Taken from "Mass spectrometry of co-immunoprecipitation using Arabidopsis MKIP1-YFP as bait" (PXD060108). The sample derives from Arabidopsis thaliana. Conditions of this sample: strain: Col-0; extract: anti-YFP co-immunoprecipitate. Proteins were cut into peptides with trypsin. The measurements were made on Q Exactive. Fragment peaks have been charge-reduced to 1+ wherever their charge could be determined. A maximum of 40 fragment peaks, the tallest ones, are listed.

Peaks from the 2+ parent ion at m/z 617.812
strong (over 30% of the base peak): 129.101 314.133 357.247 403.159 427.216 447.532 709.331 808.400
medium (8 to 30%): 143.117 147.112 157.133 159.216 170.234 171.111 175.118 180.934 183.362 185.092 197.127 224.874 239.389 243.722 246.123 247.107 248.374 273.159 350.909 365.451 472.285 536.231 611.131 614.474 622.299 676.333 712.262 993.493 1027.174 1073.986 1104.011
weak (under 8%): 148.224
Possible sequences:
1. [+42.0106]-AAELVSSATSEK, near certain, 99%
Modified residues: acetylation on the N-terminus
Molecular formula: C51H87N13O22
Share of listed intensity explained: 40%
Backbone bonds with an ion: 6 of 11
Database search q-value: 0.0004
Ion assignments: y1 = 147.112 | y6 = 622.299 | y7 = 709.331 | y8 = 808.400 | b2 = 185.092 | b3 = 314.133 | b4 = 427.216 | y1-18 = 129.101